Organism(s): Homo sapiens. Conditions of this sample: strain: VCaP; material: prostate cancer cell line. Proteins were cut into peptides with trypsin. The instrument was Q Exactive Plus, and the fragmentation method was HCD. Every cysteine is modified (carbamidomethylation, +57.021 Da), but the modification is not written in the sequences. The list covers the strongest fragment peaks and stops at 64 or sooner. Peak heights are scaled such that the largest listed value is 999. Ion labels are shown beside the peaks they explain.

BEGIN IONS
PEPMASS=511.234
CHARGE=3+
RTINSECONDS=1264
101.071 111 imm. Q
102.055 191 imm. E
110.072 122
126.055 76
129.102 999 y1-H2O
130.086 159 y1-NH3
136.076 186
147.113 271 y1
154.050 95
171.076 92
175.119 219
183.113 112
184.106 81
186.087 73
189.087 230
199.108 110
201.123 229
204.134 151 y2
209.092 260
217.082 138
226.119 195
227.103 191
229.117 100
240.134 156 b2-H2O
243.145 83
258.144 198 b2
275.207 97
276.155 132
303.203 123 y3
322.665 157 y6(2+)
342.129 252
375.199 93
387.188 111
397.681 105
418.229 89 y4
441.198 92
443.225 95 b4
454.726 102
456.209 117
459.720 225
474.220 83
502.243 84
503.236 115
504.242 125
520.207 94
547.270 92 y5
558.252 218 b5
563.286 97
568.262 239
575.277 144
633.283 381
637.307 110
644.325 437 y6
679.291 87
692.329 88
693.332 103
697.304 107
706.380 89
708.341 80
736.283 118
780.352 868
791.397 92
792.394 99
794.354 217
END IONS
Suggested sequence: KENADQSDPEDVGK (0.99)
PTMs: none
Molecular formula: C61H98N18O28
Monoisotopic mass: 1530.6798 Da
Share of listed intensity explained: 32%
Bonds covered: 9 of 13
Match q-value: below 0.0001
Source protein: Tudor domain-containing protein 1 (TDRD1, Q9BXT4)
Position in protein: 456-469
Observed mass: 1530.680 Da
Further peaks fit a co-eluting peptide: NKFEEAER, charge 2, m/z 511.75; its peaks: y1 175.119, b2 243.145, y3 375.199, y4 504.242, y5 633.283, y6 780.352